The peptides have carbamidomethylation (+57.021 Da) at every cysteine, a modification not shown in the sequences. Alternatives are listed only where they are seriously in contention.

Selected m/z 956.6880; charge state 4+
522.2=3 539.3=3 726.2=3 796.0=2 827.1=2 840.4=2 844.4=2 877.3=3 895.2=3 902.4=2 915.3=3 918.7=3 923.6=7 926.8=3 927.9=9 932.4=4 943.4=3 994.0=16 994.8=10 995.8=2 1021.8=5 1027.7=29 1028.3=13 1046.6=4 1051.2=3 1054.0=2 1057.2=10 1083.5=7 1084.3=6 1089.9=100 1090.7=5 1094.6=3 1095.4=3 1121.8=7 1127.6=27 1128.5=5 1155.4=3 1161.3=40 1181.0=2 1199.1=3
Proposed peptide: DNLTLWTSDMQDES(ph)PEEIKEAAAPKPAEEQKEI with an M+1 precursor (80%) / DNLTLWTS(ph)DMQDESPEEIKEAAAPKPAEEQKEI with an M+1 precursor (5%)
Neutral mass: 3822.723 Da (M+1 peak)
Labelled peaks (best match):
522.2=3[?] 539.3=3[b5-H2O] 726.2=3[?] 796.0=2[?] 827.1=2[?] 840.4=2[?] 844.4=2[b7] 877.3=3[?] 895.2=3[?] 902.4=2[?] 915.3=3[?] 918.7=3[?] 923.6=7[?] 926.8=3[?] 927.9=9[?] 932.4=4[?] 943.4=3[y8] 994.0=16[y26^3+] 994.8=10[?] 995.8=2[?] 1021.8=5[?] 1027.7=29[y27^3+ or b17-H2O^2+] 1028.3=13[b9-H2O or b17-NH3^2+] 1046.6=4[b9] 1051.2=3[?] 1054.0=2[?] 1057.2=10[y28-H3PO4^3+] 1083.5=7[?] 1084.3=6[?] 1089.9=100[y28^3+] 1090.7=5[?] 1094.6=3[?] 1095.4=3[?] 1121.8=7[?] 1127.6=27[y29^3+] 1128.5=5[?] 1155.4=3[?] 1161.3=40[y30^3+] 1181.0=2[?] 1199.1=3[?]

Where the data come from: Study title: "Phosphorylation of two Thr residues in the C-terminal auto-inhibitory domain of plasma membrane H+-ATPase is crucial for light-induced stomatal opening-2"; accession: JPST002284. Derived from Arabidopsis thaliana. Recorded for this sample: material: guard cell protoplasts; extract: phosphopeptide enrichment (HAMMOC titania). Proteins were cut into peptides with trypsin. The experiment used LTQ Orbitrap as its mass spectrometer. Expect fragment mass errors of up to 0.5 m/z.